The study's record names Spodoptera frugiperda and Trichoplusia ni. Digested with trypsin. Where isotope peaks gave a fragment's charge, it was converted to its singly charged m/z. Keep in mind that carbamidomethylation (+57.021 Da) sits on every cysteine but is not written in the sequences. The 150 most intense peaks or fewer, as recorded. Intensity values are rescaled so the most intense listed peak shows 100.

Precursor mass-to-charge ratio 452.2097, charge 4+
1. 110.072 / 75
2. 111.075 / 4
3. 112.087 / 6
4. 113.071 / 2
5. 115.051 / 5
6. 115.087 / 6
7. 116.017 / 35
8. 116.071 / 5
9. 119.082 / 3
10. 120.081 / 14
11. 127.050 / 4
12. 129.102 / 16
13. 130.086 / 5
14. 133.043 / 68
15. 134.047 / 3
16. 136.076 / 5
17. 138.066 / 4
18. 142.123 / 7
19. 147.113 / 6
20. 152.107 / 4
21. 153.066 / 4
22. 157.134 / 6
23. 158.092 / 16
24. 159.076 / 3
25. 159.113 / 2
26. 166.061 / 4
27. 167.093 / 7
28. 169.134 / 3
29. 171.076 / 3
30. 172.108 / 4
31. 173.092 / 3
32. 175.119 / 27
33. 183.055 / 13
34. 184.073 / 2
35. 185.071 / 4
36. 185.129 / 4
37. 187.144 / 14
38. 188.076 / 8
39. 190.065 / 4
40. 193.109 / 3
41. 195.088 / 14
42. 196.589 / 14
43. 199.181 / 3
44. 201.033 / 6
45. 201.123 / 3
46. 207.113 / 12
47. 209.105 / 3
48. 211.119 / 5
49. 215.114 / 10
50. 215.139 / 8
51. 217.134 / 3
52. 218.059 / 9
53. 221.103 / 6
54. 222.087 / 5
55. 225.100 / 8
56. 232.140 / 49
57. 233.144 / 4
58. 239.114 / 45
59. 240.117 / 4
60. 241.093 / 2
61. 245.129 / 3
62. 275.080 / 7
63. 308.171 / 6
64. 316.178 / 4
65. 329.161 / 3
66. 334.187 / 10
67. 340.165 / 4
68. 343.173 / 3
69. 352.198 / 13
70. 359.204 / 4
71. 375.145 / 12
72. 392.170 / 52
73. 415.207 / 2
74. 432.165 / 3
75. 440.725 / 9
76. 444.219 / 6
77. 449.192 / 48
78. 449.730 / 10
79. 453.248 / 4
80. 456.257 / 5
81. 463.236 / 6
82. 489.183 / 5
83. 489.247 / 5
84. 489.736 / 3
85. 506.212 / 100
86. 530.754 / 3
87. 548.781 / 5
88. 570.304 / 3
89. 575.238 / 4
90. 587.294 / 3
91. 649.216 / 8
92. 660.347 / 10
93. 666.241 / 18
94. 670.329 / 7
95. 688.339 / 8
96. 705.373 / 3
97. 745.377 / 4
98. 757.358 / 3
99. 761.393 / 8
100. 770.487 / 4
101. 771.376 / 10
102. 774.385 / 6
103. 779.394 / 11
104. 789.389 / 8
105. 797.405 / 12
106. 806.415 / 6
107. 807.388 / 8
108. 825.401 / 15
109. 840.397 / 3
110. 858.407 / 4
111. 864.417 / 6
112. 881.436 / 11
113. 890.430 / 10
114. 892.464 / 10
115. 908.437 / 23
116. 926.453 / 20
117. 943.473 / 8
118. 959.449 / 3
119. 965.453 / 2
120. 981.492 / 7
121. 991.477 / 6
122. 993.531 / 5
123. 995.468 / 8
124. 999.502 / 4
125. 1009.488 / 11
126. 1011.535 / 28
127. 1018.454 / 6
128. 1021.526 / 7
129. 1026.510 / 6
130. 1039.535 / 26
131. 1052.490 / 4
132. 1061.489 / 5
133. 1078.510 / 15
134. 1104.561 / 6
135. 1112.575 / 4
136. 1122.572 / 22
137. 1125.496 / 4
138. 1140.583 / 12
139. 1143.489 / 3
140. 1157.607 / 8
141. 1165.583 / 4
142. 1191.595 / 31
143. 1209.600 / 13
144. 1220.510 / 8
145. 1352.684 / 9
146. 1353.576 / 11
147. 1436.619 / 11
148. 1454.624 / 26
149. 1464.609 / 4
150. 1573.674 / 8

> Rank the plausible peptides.
- LTHTGERPFTCGGCGR 0.99

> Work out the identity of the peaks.
110.072: imm(H); 111.075: imm(H) isotope; 112.087: imm(R-NH3); 115.051: internal GG; 120.081: imm(F); 133.043: imm(C(cam)); 134.047: imm(C(cam)) isotope; 158.092: y1-NH3; 159.076: internal TG; 175.119: y1; 187.144: a2; 188.076: y3-NH3 2+; 190.065: internal CG-CO; 196.589: y3 2+; 211.119: internal TH-CO; 215.114: y2-NH3; 215.139: b2; 217.134: internal PF-CO; 218.059: internal CG; 221.103: internal TH-H2O; 225.100: y4 2+; 232.140: y2; 233.144: y2 isotope; 239.114: internal TH; 240.117: internal TH isotope; 245.129: internal PF; 275.080: internal CGG; 334.187: b3-H2O; 343.173: internal GER; 352.198: b3; 375.145: y3-NH3; 392.170: y3; 432.165: y4-NH3; 444.219: internal TGER; 449.192: y4; 489.183: y5-NH3; 506.212: y5; 649.216: y6-NH3; 666.241: y6; 892.464: b8; 1011.535: a9; 1021.526: b9-H2O; 1039.535: b9; 1122.572: b10-H2O; 1140.583: b10; 1353.576: y12; 1436.619: y13-H2O; 1454.624: y13; 1573.674: y14-H2O

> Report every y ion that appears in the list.
y1, y2, y3, y4, y5, y6, y12 and y13.